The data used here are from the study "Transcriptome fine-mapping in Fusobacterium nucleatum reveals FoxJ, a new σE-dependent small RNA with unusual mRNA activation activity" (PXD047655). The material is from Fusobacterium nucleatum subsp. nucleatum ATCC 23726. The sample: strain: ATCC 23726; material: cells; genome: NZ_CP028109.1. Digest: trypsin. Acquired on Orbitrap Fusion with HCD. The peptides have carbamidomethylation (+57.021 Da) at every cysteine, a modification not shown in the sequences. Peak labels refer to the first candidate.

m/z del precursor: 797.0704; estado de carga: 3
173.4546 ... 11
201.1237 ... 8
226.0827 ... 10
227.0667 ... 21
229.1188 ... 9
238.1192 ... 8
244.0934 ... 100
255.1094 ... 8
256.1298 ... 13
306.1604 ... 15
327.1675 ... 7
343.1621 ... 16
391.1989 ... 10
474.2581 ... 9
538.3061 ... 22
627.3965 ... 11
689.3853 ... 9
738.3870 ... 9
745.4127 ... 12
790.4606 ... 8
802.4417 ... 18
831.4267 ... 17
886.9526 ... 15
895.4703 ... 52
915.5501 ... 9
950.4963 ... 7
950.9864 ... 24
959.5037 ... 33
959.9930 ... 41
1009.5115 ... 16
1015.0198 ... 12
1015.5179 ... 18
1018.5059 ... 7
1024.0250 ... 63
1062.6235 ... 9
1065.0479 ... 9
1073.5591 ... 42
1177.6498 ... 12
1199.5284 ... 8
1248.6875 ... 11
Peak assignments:
627.3965	y5
790.4606	y6 +Y
538.3061	y8²⁺ +RE
745.4127	y12²⁺
802.4417	y13²⁺ +N
895.4703	y14²⁺ +W
959.5037	y15²⁺ +Q
1024.0250	y16²⁺ +E
1073.5591	y17²⁺ +V
244.0934	b2 +DQ
343.1621	b3 +V
886.9526	y14-NH3²⁺
950.4963	y15-H2O²⁺
950.9864	y15-NH3²⁺
1015.0198	y16-H2O²⁺
1015.5179	y16-NH3²⁺
1065.0479	y17-NH3²⁺
226.0827	b2-H2O
227.0667	b2-NH3
201.1237	internal-VE-CO
229.1188	internal-VE
Proposed sequence: DQVEQWNSVLDREYPNLRK
Confidence: secure
Alternatives: none
Matched intensity: 69%; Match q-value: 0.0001; Source protein: Peptidyl-prolyl cis-trans isomerase (HMPREF0397_1674, D5REN9); Organism: Fusobacterium nucleatum; Measured neutral mass: 2388.189 Da